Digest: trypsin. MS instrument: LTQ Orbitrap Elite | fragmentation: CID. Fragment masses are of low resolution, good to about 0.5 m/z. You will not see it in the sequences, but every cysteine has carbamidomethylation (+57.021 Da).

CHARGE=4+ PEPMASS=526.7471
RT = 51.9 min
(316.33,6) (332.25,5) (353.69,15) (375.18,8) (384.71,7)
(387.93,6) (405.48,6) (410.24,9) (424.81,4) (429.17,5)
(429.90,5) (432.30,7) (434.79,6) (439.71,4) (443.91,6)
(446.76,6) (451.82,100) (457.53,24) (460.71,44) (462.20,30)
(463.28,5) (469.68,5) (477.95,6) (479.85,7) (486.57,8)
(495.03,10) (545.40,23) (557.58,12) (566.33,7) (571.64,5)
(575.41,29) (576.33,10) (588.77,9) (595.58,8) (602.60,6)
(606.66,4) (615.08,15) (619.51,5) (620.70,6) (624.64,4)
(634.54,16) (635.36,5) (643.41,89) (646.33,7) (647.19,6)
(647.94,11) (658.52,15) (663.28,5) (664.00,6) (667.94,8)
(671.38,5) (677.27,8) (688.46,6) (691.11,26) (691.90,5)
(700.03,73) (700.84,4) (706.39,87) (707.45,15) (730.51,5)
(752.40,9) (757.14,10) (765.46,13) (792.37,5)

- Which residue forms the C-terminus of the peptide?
  K (lysine).

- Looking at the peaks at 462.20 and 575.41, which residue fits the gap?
  The match is leucine or isoleucine (L/I): gap 113.21, residue mass 113.08.

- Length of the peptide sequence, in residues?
  The peptide has 18 residues.

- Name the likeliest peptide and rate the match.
  1) DDKHEQDM[+15.9949]VNGIMLSVEK (confidence 99%)

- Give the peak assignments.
  353.69 y6++, 375.18 y3, 410.24 y7++ or b10+++, 462.20 y4, 463.28 y4 13C, 545.40 y10++, 575.41 y5, 576.33 y5 13C, 615.08 b10++, 643.41 b11++, 700.03 b12++, 706.39 y6, 707.45 y6 13C, 765.46 b13++

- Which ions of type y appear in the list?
  y3, y4, y5, y6 and y10.

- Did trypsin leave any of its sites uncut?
  Yes; the enzyme missed 1, after K3.

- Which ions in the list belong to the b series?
  b10, b11, b12 and b13.

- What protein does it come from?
  Apolipoprotein B-100 (APOB, P04114), residues 743 to 760.